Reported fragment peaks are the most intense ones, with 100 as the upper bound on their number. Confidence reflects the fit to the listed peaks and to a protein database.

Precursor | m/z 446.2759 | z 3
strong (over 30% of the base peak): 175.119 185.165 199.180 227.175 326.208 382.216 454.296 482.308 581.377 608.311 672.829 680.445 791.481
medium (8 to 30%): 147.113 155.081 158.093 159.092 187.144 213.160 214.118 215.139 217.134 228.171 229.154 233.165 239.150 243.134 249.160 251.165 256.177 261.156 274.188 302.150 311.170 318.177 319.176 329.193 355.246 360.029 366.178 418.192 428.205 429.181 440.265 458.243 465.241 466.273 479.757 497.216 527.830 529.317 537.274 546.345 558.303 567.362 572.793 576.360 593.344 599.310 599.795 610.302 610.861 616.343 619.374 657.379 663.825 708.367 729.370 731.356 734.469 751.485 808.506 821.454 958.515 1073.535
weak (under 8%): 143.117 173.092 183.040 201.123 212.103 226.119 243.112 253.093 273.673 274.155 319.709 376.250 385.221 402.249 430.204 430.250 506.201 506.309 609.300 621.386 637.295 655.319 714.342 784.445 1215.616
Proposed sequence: unidentified
Observed mass: 1335.806 Da

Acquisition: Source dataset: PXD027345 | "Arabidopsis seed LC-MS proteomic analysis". The sample was prepared from Arabidopsis thaliana. The sample: strain: Columbia-0; material: germinating seeds; genotype: wild type; extract: total protein, chloroform/methanol precipitation, tryptic digest. Cleaved with trypsin. Fragmentation by HCD; spectra measured on Q Exactive HF.